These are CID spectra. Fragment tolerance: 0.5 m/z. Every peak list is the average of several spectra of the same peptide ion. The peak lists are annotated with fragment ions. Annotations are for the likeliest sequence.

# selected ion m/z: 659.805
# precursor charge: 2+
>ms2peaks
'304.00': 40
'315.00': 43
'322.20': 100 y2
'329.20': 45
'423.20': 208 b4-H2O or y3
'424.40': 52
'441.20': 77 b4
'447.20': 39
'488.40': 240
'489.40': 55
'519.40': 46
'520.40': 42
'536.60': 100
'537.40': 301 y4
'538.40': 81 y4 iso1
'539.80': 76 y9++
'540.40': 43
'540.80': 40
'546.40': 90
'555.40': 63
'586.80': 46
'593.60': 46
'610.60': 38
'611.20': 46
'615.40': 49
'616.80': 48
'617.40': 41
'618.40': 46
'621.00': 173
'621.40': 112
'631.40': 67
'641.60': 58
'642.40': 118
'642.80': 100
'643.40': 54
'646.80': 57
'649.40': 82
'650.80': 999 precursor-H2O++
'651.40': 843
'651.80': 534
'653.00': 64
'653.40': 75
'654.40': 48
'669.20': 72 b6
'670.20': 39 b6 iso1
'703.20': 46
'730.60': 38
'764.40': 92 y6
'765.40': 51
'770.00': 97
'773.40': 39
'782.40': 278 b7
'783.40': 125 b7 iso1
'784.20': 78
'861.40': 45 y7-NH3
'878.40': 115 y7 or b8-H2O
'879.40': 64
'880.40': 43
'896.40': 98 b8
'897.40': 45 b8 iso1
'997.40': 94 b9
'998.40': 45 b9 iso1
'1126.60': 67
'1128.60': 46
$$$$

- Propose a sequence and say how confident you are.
  Q(-17.03)EAENNLNTFR, probability 99%